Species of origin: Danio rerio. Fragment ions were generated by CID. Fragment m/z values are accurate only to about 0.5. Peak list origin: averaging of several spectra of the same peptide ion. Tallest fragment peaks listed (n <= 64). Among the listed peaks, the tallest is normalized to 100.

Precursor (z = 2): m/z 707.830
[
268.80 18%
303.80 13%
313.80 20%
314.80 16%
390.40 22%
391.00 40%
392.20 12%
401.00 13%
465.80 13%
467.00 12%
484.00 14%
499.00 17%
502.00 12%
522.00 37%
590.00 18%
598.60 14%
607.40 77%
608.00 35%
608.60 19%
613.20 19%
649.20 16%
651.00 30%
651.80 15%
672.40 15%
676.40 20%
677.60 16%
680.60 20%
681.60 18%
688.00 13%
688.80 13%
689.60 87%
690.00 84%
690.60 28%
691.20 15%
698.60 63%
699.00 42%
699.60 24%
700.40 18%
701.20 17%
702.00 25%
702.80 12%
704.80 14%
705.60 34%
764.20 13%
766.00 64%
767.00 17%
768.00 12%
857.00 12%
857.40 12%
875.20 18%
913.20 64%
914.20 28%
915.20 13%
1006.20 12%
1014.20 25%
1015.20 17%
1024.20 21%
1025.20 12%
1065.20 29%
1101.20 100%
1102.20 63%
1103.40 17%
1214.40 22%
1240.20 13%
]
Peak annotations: 303.80 -> y2 +ER, 391.00 -> y3 +S, 522.00 -> y4 +M, 651.00 -> y5 +E, 766.00 -> y6 +D, 913.20 -> y7 +F, 1014.20 -> y8 +T, 1101.20 -> y9 +S, 1214.40 -> y10 +I, 607.40 -> y10(2+), 401.00 -> b4, 502.00 -> b5 +T, 649.20 -> b6 +F, 764.20 -> b7 +D, 1024.20 -> b9 +EM, 1240.20 -> b11 +SE, 484.00 -> b5-H2O, 875.20 -> b8-H2O, 1006.20 -> b9-H2O, 698.60 -> precursor-H2O(2+), 767.00 -> y6 isotope, 914.20 -> y7 isotope, 1015.20 -> y8 isotope, 1025.20 -> b9 isotope, 1102.20 -> y9 isotope
Top candidate: SLISTFDEMSER
Certainty: 0.99
Alternative assignments: -
Modifications: none | Elemental formula: C59H95N15O23S | Explained intensity: 48% | Order taken from the database: S1-L2